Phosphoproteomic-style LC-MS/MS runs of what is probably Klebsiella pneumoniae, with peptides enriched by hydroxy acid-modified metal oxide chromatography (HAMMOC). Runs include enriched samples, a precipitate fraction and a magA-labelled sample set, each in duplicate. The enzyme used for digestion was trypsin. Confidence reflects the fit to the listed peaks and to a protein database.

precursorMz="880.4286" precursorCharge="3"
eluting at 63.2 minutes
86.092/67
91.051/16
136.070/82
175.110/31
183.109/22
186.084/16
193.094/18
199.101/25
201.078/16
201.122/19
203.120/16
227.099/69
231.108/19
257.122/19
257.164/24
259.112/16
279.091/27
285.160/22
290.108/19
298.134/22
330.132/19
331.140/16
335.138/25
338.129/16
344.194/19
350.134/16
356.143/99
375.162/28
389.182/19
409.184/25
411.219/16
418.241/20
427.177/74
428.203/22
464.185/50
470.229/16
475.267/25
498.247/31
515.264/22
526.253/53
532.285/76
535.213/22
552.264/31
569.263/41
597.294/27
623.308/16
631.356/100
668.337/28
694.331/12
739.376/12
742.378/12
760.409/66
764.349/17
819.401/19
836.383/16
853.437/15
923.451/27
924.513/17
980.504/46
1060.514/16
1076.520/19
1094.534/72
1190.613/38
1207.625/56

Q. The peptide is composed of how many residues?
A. 26 residues in total.

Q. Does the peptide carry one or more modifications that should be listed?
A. Nope.

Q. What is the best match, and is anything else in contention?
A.
- AAPEEAVANAYDMVINGYEVGGGSVR (prob. 99%)

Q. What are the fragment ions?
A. 257.164 = y2-NH3, 259.112 = int GGGS, 285.160 = int VAN, 330.132 = int EEA, 335.138 = int NGY, 344.194 = y3-NH3, 350.134 = int AYD, 418.241 = y4, 464.185 = int NAYD, 475.267 = y5, 515.264 = y6-NH3, 526.253 = int PEEAV, 532.285 = y6, 569.263 = b6, 597.294 = int PEEAVA, 631.356 = y7, 668.337 = b7, 739.376 = b8, 742.378 = y8-H2O, 760.409 = y8, 836.383 = b9-NH3, 853.437 = b9, 923.451 = y9, 980.504 = y10, 1076.520 = y11-H2O, 1094.534 = y11, 1190.613 = y12-NH3, 1207.625 = y12

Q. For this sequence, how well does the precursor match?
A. m/z (calc) = 880.4184; error = +11.6 ppm.

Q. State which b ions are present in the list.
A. b6, b7, b8 and b9.